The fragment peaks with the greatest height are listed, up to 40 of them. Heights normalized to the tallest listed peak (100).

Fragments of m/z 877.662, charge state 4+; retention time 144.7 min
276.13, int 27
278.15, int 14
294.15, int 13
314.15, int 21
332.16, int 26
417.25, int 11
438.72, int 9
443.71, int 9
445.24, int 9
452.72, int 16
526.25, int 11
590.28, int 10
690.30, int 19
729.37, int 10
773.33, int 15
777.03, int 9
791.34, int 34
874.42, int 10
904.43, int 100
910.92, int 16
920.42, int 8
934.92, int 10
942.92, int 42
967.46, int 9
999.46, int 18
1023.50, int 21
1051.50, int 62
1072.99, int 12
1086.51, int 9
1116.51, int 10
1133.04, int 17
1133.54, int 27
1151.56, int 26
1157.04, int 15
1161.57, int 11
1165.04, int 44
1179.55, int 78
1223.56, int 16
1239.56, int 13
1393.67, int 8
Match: FRC[+57.0215]PETLFQPSFIGM[+15.9949]ESAGIHETTYNSIMK - highly likely, 90%
Elemental formula: C155H235N39O48S3; Share of listed intensity explained: 87%; Backbone bonds with an ion: 13 of 29; Precursor neutral mass: 3506.619 Da; Order not shown by the fragments: F1-E5, G14-A18, G19-I20, E22-I28, M29-K30
Peak assignments: 278.15 -> y2, 1086.51 -> y9, 1223.56 -> y10, 1393.67 -> y12, 942.92 -> y17^2, 999.46 -> y18^2, 1072.99 -> y19^2, 1116.51 -> y20^2, 1165.04 -> y21^2, 777.03 -> y21^3, 690.30 -> b5, 791.34 -> b6, 904.43 -> b7, 452.72 -> b7^2, 1051.50 -> b8, 526.25 -> b8^2, 1179.55 -> b9, 590.28 -> b9^2, 910.92 -> y17-CH4SO^2, 967.46 -> y18-CH4SO^2, 1133.04 -> y21-CH4SO^2, 773.33 -> b6-H2O, 443.71 -> b7-H2O^2, 1023.50 -> a8, 1151.56 -> a9, 276.13 -> internal FQ, 314.15 -> internal PSF-H2O, 332.16 -> internal PSF, 445.24 -> internal PSFI, 1133.54 -> y21-CH4SO^2 isotope

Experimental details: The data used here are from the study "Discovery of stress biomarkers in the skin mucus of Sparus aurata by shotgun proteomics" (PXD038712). Sample organism: Sparus aurata. The sample: material: skin mucus; treatment: hypoxia. Enzyme: trypsin. Instrument for these spectra: Q Exactive.